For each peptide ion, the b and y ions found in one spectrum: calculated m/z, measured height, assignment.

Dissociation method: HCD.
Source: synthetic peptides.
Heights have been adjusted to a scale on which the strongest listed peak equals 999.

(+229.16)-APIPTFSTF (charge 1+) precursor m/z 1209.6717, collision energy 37
(166.086,20) = y1
(267.134,80) = y2
(301.207,999) = b1
(354.166,20) = y3
(398.260,789) = b2
(501.234,20) = y4
(511.344,699) = b3
(608.397,10) = b4
(699.335,140) = y6
(709.445,110) = b5
(812.419,10) = y7
(856.513,50) = b6
(909.472,10) = y8
(943.545,30) = b7
(1044.593,10) = b8

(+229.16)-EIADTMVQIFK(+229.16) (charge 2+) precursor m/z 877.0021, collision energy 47
(359.213,999) = b1
(376.276,290) = y1
(472.297,300) = b2
(523.344,240) = y2
(543.334,170) = b3
(636.428,70) = y3
(658.361,729) = b4
(759.409,410) = b5
(764.487,40) = y4
(890.449,160) = b6
(989.518,70) = b7
(1117.576,30) = b8

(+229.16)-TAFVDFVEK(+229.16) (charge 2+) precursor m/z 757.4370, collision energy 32
(331.218,440) = b1
(376.276,629) = y1
(402.255,500) = b2
(505.318,460) = y2
(549.323,619) = b3
(604.387,260) = y3
(648.392,360) = b4
(751.455,909) = y4
(763.419,999) = b5
(866.482,529) = y5
(910.487,310) = b6
(965.551,310) = y6
(1009.556,270) = b7
(1112.619,270) = y7
(1138.598,220) = b8
(1183.656,270) = y8

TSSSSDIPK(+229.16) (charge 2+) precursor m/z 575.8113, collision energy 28
(189.087,40) = b2
(363.151,20) = b4
(376.276,50) = y1
(473.328,999) = y2
(565.210,80) = b6
(586.413,90) = y3
(678.294,90) = b7
(701.440,80) = y4
(788.472,80) = y5
(875.504,40) = y6
(962.536,20) = y7

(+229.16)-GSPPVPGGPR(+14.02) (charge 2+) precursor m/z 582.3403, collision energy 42
(189.135,190) = y1
(249.145,40) = y5(2+)
(286.187,90) = y2
(287.192,420) = b1
(343.209,50) = y3
(374.224,999) = b2
(395.732,110) = y8(2+)
(400.230,40) = y4
(471.276,110) = b3
(497.283,430) = y5
(568.329,60) = b4
(596.352,40) = y6
(667.398,749) = b5
(693.404,250) = y7
(790.457,490) = y8
(821.472,70) = b7
(877.489,100) = y9
(878.493,170) = b8
(975.546,30) = b9

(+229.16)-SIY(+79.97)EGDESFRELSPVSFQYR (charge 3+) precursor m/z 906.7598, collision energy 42
(175.119,999) = y1
(317.202,599) = b1
(338.182,190) = y2
(430.286,380) = b2
(466.241,90) = y3
(613.309,100) = y4
(673.316,230) = b3
(691.365,80) = y11(2+)
(700.341,270) = y5
(764.899,130) = y12(2+)
(799.410,130) = y6
(802.359,170) = b4
(808.415,250) = y13(2+)
(811.850,60) = b11(2+)
(859.380,120) = b5
(868.393,70) = b12(2+)
(872.936,599) = y14(2+)
(896.462,689) = y7
(958.961,160) = y16(2+)
(974.407,500) = b6
(983.495,460) = y8
(1023.482,110) = y17(2+)
(1096.579,240) = y9
(1103.450,100) = b7
(1225.621,270) = y10

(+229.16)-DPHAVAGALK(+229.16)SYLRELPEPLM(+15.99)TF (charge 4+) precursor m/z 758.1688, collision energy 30
(166.086,121) = y1
(267.134,384) = y2
(290.158,198) = b3(2+)
(325.677,285) = b4(2+)
(345.197,889) = b1
(375.211,121) = b5(2+)
(410.729,77) = b6(2+)
(414.169,77) = y3
(439.240,33) = b7(2+)
(442.250,11) = b2
(473.622,11) = b10(3+)
(474.759,22) = b8(2+)
(579.309,44) = b3
(624.306,110) = y5
(646.716,11) = b14(3+)
(650.346,22) = b4
(689.730,55) = b15(3+)
(709.930,22) = b10(2+)
(727.425,220) = b16(3+)
(737.408,22) = y17(3+)
(749.414,55) = b5
(759.776,33) = b17(3+)
(794.110,55) = y19(3+)
(802.790,999) = b18(3+)
(834.977,22) = b12(2+)
(835.141,176) = b19(3+)
(850.401,33) = y7
(872.835,911) = b20(3+)
(891.519,22) = b13(2+)
(895.826,99) = y22(3+)
(921.847,637) = b21(3+)
(955.530,77) = b22(3+)
(1077.098,11) = y16(2+)
(1090.633,33) = b16(2+)
(1105.608,44) = y17(2+)
(1141.127,77) = y18(2+)
(1190.661,44) = y19(2+)
(1203.681,33) = b18(2+)
(1226.180,33) = y20(2+)

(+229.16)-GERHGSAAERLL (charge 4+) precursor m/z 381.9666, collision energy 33
(132.102,80) = y1
(237.136,350) = b4(3+)
(245.186,50) = y2
(256.143,110) = b5(3+)
(285.154,240) = b6(3+)
(286.671,150) = b3(2+)
(301.187,10) = y5(2+)
(308.833,30) = b7(3+)
(355.201,240) = b4(2+)
(383.712,350) = b5(2+)
(401.287,360) = y3
(413.558,20) = y11(3+)
(416.234,60) = b2
(427.228,999) = b6(2+)
(427.560,420) = b10(3+)
(462.746,619) = b7(2+)
(498.265,130) = b8(2+)
(530.330,989) = y4
(555.312,30) = y10(2+)
(562.786,80) = b9(2+)
(572.335,100) = b3
(601.367,679) = y5
(672.404,130) = y6
(759.436,20) = y7

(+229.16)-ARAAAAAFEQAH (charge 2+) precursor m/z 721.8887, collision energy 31
(156.077,999) = y1
(227.114,310) = y2
(355.172,70) = y3
(406.751,30) = b7(2+)
(457.308,20) = b2
(480.285,60) = b8(2+)
(484.215,40) = y4
(544.806,230) = b9(2+)
(599.383,10) = b4
(608.835,559) = b10(2+)
(631.283,30) = y5
(644.354,350) = b11(2+)
(670.420,20) = b5
(702.321,20) = y6
(741.457,30) = b6
(812.494,60) = b7
(959.562,50) = b8
(1088.605,160) = b9
(1216.664,130) = b10
(1287.701,250) = b11

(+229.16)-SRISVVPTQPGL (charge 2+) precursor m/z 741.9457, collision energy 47
(132.102,136) = y1
(189.123,431) = y2
(286.176,999) = y3
(317.202,148) = b1
(436.282,409) = b6(2+)
(473.303,363) = b2
(484.808,182) = b7(2+)
(535.332,68) = b8(2+)
(586.387,57) = b3
(599.361,34) = b9(2+)
(673.419,307) = b4
(772.488,636) = b5
(871.556,386) = b6
(968.609,23) = b7
(1069.657,102) = b8
(1197.715,57) = b9

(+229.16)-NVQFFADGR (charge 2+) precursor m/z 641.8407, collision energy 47
(175.119,170) = y1
(232.140,999) = y2
(344.213,410) = b1
(347.167,50) = y3
(418.204,20) = y4
(443.282,180) = b2
(565.273,20) = y5
(571.340,210) = b3
(712.341,10) = y6
(718.409,60) = b4

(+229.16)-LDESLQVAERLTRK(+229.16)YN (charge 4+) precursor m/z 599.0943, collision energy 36
(133.061,44) = y1
(296.124,33) = y2
(343.254,111) = b1
(393.910,344) = y7(3+)
(455.769,33) = y5(2+)
(458.281,355) = b2
(460.603,44) = y9(3+)
(493.626,55) = y10(3+)
(512.311,89) = y6(2+)
(536.312,55) = y11(3+)
(574.007,33) = y12(3+)
(580.998,89) = b13(3+)
(587.324,477) = b3
(590.362,122) = y7(2+)
(603.018,200) = y13(3+)
(646.032,289) = y14(3+)
(653.382,33) = y3
(654.883,33) = y8(2+)
(674.356,999) = b4
(684.374,155) = y15(3+)
(685.878,33) = b10(2+)
(690.401,133) = y9(2+)
(739.936,100) = y10(2+)
(787.440,677) = b5
(803.965,67) = y11(2+)
(915.498,166) = b6
(1026.058,55) = y15(2+)
(1214.647,22) = b9

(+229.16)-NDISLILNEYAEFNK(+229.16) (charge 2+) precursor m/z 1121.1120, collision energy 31
(344.213,160) = b1
(376.276,300) = y1
(459.240,939) = b2
(490.319,310) = y2
(572.324,500) = b3
(637.387,420) = y3
(659.356,470) = b4
(766.430,300) = y4
(772.440,709) = b5
(837.467,340) = y5
(885.524,999) = b6
(998.608,549) = b7
(1000.530,380) = y6
(1129.573,280) = y7
(1241.694,280) = b9
(1243.616,529) = y8
(1356.700,799) = y9
(1404.757,140) = b10
(1469.784,370) = y10
(1475.794,160) = b11
(1582.868,140) = y11
(1604.837,200) = b12
(1669.900,360) = y12
(1751.905,100) = b13
(1782.984,230) = y13
(1865.948,60) = b14
(1898.011,60) = y14

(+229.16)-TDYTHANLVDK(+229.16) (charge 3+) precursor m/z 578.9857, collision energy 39
(331.218,30) = b1
(376.276,779) = y1
(424.211,729) = b5(2+)
(446.245,410) = b2
(459.730,400) = b6(2+)
(491.303,679) = y2
(516.751,579) = b7(2+)
(573.293,110) = b8(2+)
(590.371,599) = y3
(609.308,340) = b3
(680.341,30) = b10(2+)
(703.455,220) = y4
(710.356,999) = b4
(817.498,310) = y5
(847.415,60) = b5
(888.535,180) = y6
(918.452,20) = b6